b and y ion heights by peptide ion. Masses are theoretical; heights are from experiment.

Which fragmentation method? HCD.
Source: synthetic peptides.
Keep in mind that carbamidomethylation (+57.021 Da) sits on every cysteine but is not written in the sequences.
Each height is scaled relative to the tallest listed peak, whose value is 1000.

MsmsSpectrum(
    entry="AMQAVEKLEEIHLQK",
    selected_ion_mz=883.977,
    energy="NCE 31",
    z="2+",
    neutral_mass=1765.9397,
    peakList=[(147.113,105,"y1"),(203.085,220,"b2"),(275.171,362,"y2"),(331.143,868,"b3"),(388.255,265,"y3"),(402.181,1000,"b4"),(501.249,355,"b5"),(525.314,603,"y4"),(569.335,53,"y9^2+"),(630.292,196,"b6"),(633.856,73,"y10^2+"),(638.398,340,"y5"),(683.390,98,"y11^2+"),(690.353,540,"b12^2+"),(718.909,214,"y12^2+"),(746.895,348,"b13^2+"),(758.387,77,"b7"),(767.441,220,"y6"),(782.938,274,"y13^2+"),(810.924,400,"b14^2+"),(848.459,145,"y14^2+"),(871.471,249,"b8"),(896.484,456,"y7"),(1000.513,200,"b9"),(1009.568,671,"y8"),(1129.556,277,"b10"),(1137.663,560,"y9"),(1242.640,360,"b11"),(1266.705,889,"y10"),(1365.774,425,"y11"),(1379.699,278,"b12"),(1436.811,327,"y12"),(1492.783,253,"b13"),(1564.869,79,"y13")]
)

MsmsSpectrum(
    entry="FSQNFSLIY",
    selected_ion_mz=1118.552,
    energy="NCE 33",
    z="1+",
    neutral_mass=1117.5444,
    peakList=[(182.081,39,"y1"),(235.108,267,"b2"),(295.165,63,"y2"),(363.166,309,"b3"),(477.209,1000,"b4"),(624.278,769,"b5"),(711.310,162,"b6"),(824.394,204,"b7"),(937.478,37,"b8")]
)

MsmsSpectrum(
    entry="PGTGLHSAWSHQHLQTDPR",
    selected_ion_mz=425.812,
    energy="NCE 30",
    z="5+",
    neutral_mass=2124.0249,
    peakList=[(136.589,5,"y2^2+"),(155.081,25,"b2"),(175.119,91,"y1"),(244.627,3,"y4^2+"),(256.129,12,"b3"),(272.172,1000,"y2"),(282.150,45,"b6^2+"),(313.151,27,"b4"),(325.666,19,"b7^2+"),(361.185,16,"b8^2+"),(377.849,7,"b11^3+"),(387.199,11,"y3"),(426.235,116,"b5"),(454.225,10,"b9^2+"),(466.222,106,"b13^3+"),(488.246,36,"y4"),(497.741,11,"b10^2+"),(503.916,35,"b14^3+"),(521.587,13,"y13^3+"),(546.603,21,"b15^3+"),(563.294,10,"b6"),(566.270,29,"b11^2+"),(566.286,29,"y9^2+"),(567.273,24,"y14^3+"),(609.802,9,"y10^2+"),(616.305,29,"y5"),(630.299,46,"b12^2+"),(698.829,33,"b13^2+"),(721.363,9,"b8"),(729.389,6,"y6"),(755.371,8,"b14^2+"),(866.448,4,"y7"),(994.474,5,"b10")]
)

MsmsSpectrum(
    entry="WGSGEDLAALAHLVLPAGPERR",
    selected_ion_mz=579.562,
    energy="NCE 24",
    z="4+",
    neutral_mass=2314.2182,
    peakList=[(166.114,58,"y2^2+"),(244.108,196,"b2"),(331.140,95,"b3"),(415.579,43,"y11^3+"),(448.259,32,"y8^2+"),(476.953,70,"y13^3+"),(497.793,100,"y9^2+"),(500.632,61,"y14^3+"),(524.311,145,"y15^3+"),(554.335,89,"y10^2+"),(562.005,184,"y16^3+"),(600.348,538,"y17^3+"),(622.865,196,"y11^2+"),(643.362,107,"y18^3+"),(658.383,168,"y12^2+"),(662.369,447,"y19^3+"),(685.374,87,"y6"),(691.380,642,"y20^3+"),(710.387,1000,"y21^3+"),(714.925,134,"y13^2+"),(750.444,261,"y14^2+"),(785.962,431,"y15^2+"),(842.504,46,"y16^2+"),(900.018,85,"y17^2+")]
)

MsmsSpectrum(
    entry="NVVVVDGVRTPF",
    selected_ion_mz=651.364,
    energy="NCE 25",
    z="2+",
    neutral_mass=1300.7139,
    peakList=[(166.086,20,"y1"),(214.119,860,"b2"),(263.139,263,"y2"),(313.187,1000,"b3"),(364.187,109,"y3"),(412.255,479,"b4"),(445.740,29,"y8^2+"),(469.775,5,"b9^2+"),(495.274,13,"y9^2+"),(511.324,93,"b5"),(520.288,177,"y4"),(520.298,177,"b10^2+"),(544.809,67,"y10^2+"),(568.825,3,"b11^2+"),(594.343,2,"y11^2+"),(619.356,51,"y5"),(626.351,31,"b6"),(676.378,285,"y6"),(683.372,26,"b7"),(782.441,23,"b8"),(791.405,432,"y7"),(890.473,609,"y8"),(938.542,70,"b9"),(989.541,582,"y9"),(1039.589,121,"b10"),(1088.610,417,"y10")]
)

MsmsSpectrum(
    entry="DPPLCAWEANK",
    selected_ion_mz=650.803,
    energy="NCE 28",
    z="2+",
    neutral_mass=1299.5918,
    peakList=[(147.113,50,"y1"),(213.087,330,"b2"),(261.156,72,"y2"),(310.140,172,"b3"),(332.193,87,"y3"),(423.224,92,"b4"),(439.695,4,"y7^2+"),(461.235,77,"y4"),(496.237,6,"y8^2+"),(544.763,539,"y9^2+"),(583.254,47,"b5"),(593.290,496,"y10^2+"),(647.315,119,"y5"),(654.292,53,"b6"),(718.352,147,"y6"),(840.371,35,"b7"),(878.383,392,"y7"),(969.413,49,"b8"),(991.467,193,"y8"),(1040.451,44,"b9"),(1088.519,1000,"y9"),(1154.494,11,"b10")]
)

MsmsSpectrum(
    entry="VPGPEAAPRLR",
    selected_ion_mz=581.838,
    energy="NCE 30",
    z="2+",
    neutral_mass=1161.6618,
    peakList=[(175.119,65,"y1"),(197.128,48,"b2"),(254.150,6,"b3"),(288.203,19,"y2"),(342.219,23,"y6^2+"),(455.267,139,"y8^2+"),(480.245,29,"b5"),(483.778,295,"y9^2+"),(532.304,1000,"y10^2+"),(541.357,34,"y4"),(551.282,6,"b6"),(612.394,26,"y5"),(622.320,10,"b7"),(683.431,50,"y6"),(812.474,9,"y7"),(909.526,27,"y8"),(966.548,108,"y9"),(988.557,21,"b10"),(1063.601,9,"y10")]
)

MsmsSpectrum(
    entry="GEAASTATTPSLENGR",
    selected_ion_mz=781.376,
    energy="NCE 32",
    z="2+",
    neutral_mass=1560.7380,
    peakList=[(175.119,18,"y1"),(187.071,228,"b2"),(232.140,20,"y2"),(258.108,436,"b3"),(329.146,138,"b4"),(346.183,97,"y3"),(416.178,35,"b5"),(475.226,57,"y4"),(517.225,28,"b6"),(588.310,19,"y5"),(675.342,40,"y6"),(689.310,11,"b8"),(772.395,1000,"y7"),(873.442,328,"y8"),(974.490,695,"y9"),(1045.527,448,"y10"),(1146.575,331,"y11"),(1233.607,368,"y12"),(1304.644,69,"y13"),(1375.681,17,"y14")]
)

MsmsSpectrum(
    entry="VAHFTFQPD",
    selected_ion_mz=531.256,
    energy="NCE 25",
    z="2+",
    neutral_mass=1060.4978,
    peakList=[(134.045,24,"y1"),(231.098,1000,"y2"),(308.172,34,"b3"),(352.182,8,"b6^2+"),(359.156,9,"y3"),(416.211,43,"b7^2+"),(455.240,41,"b4"),(464.737,14,"b8^2+"),(556.288,47,"b5"),(703.356,101,"b6"),(831.415,617,"b7")]
)

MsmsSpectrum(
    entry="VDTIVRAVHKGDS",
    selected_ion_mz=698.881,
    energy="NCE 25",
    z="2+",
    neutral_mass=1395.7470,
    peakList=[(406.193,312,"y4"),(496.288,99,"b9^2+"),(543.252,192,"y5"),(560.335,1000,"b10^2+"),(588.846,179,"b11^2+"),(591.833,652,"y11^2+"),(646.359,638,"b12^2+"),(649.347,88,"y12^2+"),(854.509,184,"b8"),(991.568,363,"b9")]
)

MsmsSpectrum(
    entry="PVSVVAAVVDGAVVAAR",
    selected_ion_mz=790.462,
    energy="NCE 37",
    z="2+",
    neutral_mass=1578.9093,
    peakList=[(175.119,386,"y1"),(197.128,591,"b2"),(284.160,745,"b3"),(317.193,61,"y3"),(383.229,381,"b4"),(416.262,52,"y4"),(482.297,121,"b5"),(515.330,43,"y5"),(553.334,97,"b6"),(624.372,50,"b7"),(643.389,1000,"y7"),(758.416,210,"y8"),(857.484,420,"y9"),(956.552,375,"y10"),(1027.589,490,"y11"),(1098.627,700,"y12"),(1197.695,358,"y13"),(1296.763,73,"y14"),(1383.795,217,"y15")]
)

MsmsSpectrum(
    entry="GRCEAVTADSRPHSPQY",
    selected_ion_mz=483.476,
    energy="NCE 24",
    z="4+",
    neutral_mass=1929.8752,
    peakList=[(182.081,499,"y1"),(252.105,48,"b4^2+"),(287.624,242,"b5^2+"),(337.158,168,"b6^2+"),(374.160,21,"b3"),(387.682,48,"b7^2+"),(407.193,108,"y3"),(420.199,28,"y11^3+"),(434.207,16,"b12^3+"),(453.221,76,"y12^3+"),(486.238,117,"y8^2+"),(494.225,39,"y4"),(503.203,133,"b4"),(541.255,23,"b15^3+"),(543.752,93,"y9^2+"),(574.240,508,"b5"),(579.270,202,"y10^2+"),(583.941,395,"b16^3+"),(629.794,1000,"y11^2+"),(650.807,23,"b12^2+"),(673.309,127,"b6"),(679.328,239,"y12^2+"),(714.847,30,"y13^2+"),(1086.496,23,"y9")]
)

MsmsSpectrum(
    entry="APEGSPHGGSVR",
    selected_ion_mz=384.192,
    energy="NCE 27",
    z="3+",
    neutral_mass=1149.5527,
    peakList=[(169.097,118,"b2"),(175.119,185,"y1"),(306.664,195,"y6^2+"),(355.191,515,"y7^2+"),(427.217,717,"y9^2+"),(475.262,1000,"y5"),(491.739,831,"y10^2+"),(540.265,351,"y11^2+"),(612.321,98,"y6"),(709.374,149,"y7")]
)